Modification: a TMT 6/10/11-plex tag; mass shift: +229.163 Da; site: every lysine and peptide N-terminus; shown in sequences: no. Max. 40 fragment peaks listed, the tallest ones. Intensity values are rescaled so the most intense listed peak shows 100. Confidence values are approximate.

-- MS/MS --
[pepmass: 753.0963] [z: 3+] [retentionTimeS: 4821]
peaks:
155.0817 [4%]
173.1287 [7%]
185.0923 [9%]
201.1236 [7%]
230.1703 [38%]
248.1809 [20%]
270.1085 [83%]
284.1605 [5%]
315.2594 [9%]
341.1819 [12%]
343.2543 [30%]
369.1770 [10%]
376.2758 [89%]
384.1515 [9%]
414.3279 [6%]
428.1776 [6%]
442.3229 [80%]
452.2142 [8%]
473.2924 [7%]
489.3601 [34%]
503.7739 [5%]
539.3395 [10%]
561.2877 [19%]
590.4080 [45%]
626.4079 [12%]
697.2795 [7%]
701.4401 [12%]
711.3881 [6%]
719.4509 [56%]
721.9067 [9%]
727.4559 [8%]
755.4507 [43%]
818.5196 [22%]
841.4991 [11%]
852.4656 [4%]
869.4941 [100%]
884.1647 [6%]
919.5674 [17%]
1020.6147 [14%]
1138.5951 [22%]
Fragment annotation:
| m/z | ion |
|---|---|
| 376.2758 | y1 |
| 489.3601 | y2 |
| 590.4080 | y3 |
| 719.4509 | y4 |
| 818.5196 | y5 |
| 919.5674 | y6 |
| 1020.6147 | y7 |
| 343.2543 | b1 |
| 442.3229 | b2 |
| 626.4079 | b4 |
| 755.4507 | b5 |
| 869.4941 | b6 |
| 1138.5951 | b9 |
| 701.4401 | y4-H2O |
| 852.4656 | b6-NH3 |
| 315.2594 | a1 |
| 414.3279 | a2 |
| 727.4559 | a5 |
| 841.4991 | a6 |
| 155.0817 | internal PG |
| 173.1287 | internal VT-CO |
| 185.0923 | internal PS |
| 201.1236 | internal VT |
| 270.1085 | internal PGD |
| 284.1605 | internal VPS |
| 369.1770 | internal PGDV |
| 384.1515 | internal NPGD |
| 428.1776 | internal PSEN |
| 230.1703 | cleaved tag |
Peptide matches:
1. IVPSENPGDVTTVETIK (very high)
Mods: only the fixed ones | Formula: C94[13C]8H171N21[15N]2O33 | Precursor mass error: +2.3 ppm | Cleavages seen: 13 of 16 | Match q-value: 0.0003 | Residues the ladder does not order: P3-S4, P7-D9

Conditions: Species of origin: Drosophila melanogaster. Sample details: run type: fraction series; strain: w1118; material: thorax (skeletal muscle), male; mixed conditions: age 1 week and 8 weeks; fraction: 15. Digestion protease: trypsin. Recorded with HCD fragmentation (instrument: Orbitrap Fusion).